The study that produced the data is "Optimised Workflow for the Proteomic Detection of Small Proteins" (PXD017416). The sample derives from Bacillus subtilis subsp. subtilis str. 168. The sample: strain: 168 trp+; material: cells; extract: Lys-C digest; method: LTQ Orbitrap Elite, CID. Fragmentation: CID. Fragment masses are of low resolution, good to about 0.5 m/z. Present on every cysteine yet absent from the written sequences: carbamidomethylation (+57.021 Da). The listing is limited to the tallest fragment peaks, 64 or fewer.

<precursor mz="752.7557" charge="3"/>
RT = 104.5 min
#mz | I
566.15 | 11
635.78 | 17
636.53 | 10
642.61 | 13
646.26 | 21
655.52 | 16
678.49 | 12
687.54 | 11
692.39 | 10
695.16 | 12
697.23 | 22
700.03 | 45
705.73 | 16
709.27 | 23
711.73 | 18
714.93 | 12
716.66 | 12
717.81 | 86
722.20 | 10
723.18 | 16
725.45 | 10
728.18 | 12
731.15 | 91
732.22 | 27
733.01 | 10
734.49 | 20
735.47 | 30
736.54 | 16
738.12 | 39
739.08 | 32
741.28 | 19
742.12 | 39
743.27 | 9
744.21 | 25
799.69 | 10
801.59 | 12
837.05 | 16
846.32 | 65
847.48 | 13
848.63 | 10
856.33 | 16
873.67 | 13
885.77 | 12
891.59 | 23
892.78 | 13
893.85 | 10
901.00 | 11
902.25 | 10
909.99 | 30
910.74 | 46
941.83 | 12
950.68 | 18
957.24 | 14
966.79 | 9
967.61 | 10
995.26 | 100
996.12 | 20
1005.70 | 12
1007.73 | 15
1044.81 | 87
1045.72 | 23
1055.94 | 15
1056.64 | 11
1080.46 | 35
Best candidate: PAVGLQGYQAREIAFAINIPK [99%]
Mods: none
Molecular formula: C104H166N28O28
Precursor error: +1.2 ppm
Explained intensity: 30%
Bonds covered: 11 of 20
Source protein: Succinate--CoA ligase [ADP-forming] subunit beta (sucC, P80886)
Protein positions: 151-171
Protein's organism: Bacillus subtilis
Observed mass: 2255.245 Da
Order not shown by the fragments: G7-E12, A16-N18, I19-K21
Peak assignments:
m/z 655.52: y6
m/z 873.67: y8
m/z 846.32: y15(2+)
m/z 909.99: y16(2+)
m/z 966.79: y17(2+)
m/z 995.26: y18(2+)
m/z 1044.81: y19(2+)
m/z 1080.46: y20(2+)
m/z 635.78: b12(2+)
m/z 692.39: b13(2+)
m/z 728.18: b14(2+)
m/z 801.59: b15(2+)
m/z 950.68: b18(2+)
m/z 837.05: b16(2+) or y15-18(2+)